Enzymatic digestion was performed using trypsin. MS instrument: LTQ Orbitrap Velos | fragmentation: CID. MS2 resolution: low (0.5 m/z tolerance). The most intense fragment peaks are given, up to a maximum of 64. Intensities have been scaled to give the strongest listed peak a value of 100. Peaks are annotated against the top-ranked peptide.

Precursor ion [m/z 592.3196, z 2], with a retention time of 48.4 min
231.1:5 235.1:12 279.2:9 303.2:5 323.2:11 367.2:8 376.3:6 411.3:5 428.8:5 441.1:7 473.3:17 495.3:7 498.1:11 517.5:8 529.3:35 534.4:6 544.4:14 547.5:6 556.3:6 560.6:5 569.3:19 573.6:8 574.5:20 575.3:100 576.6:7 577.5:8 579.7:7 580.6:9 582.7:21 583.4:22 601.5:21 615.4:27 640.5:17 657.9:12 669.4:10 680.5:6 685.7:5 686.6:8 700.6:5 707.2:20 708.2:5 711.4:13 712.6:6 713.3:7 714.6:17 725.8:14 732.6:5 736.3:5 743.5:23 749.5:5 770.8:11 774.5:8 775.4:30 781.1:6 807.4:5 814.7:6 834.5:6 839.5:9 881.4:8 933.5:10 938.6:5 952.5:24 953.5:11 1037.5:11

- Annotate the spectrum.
  303.2 y3 +GVK
473.3 y5 +GL
544.4 y6 +A
615.4 y7 +A
686.6 y8 +A
743.5 y9 +G
428.8 y10^2 +L
498.1 b5
569.3 b6 +A
711.4 b8 +AA
881.4 b10 +GL
938.6 b11 +G
1037.5 b12 +V
669.4 y8-NH3
583.4 p-H2O^2

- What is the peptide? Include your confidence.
  (pyro)-QSELGAAAGLGVK [very high, 99%]

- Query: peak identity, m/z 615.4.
  What appears at m/z 615.4 is y7, namely the last 7 residues (AAGLGVK), charge 1+.

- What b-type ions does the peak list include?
  b5, b6, b8, b10, b11 and b12.

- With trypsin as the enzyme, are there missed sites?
  No missed cleavages.